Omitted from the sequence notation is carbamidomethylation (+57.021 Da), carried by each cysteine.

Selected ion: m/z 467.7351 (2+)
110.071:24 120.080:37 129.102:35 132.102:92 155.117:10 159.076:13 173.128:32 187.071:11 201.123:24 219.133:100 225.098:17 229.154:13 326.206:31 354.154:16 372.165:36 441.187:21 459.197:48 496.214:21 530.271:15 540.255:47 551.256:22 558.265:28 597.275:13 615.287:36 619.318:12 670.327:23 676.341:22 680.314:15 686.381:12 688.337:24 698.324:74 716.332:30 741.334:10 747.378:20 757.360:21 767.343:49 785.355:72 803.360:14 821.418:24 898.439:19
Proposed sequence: FSHSVGTSL (99%)
Molecular formula: C41H63N11O14
Intensity explained: 66%
Backbone bonds with an ion: 6 of 8
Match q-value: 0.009
Protein: Battenin (CLN3, Q13286)
Order not fixed by the main ion series: F1-H3
Fragment matches: H immonium at 110.071 | F immonium at 120.080 | y1+ at 132.102 | internal GT at 159.076 | y2-H2O+ at 201.123 | y2+ at 219.133 | internal SH at 225.098 | b3-H2O+ at 354.154 | b3+ at 372.165 | b4-H2O+ at 441.187 | b4+ at 459.197 | a5+ at 530.271 | b5-H2O+ at 540.255 | b5+ at 558.265 | b6-H2O+ at 597.275 | b6+ at 615.287 | a7+ at 688.337 | b7-H2O+ at 698.324 | b7+ at 716.332 | b8-H2O+ at 785.355 | b8+ at 803.360

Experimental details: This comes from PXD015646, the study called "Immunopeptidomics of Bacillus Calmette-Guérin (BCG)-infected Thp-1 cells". Sample details: organism: Homo sapiens infected with Mycobacterium bovis BCG; strain: THP-1; material: macrophage-like cells (PMA-differentiated); treatment: infection with BCG-GFP; extract: HLA class I-bound peptides (W6/32 immunoprecipitation); fraction: pooled even HPLC fractions. The experiment did not involve protease digestion of the sample. The mass spectrometer was Orbitrap Fusion Lumos.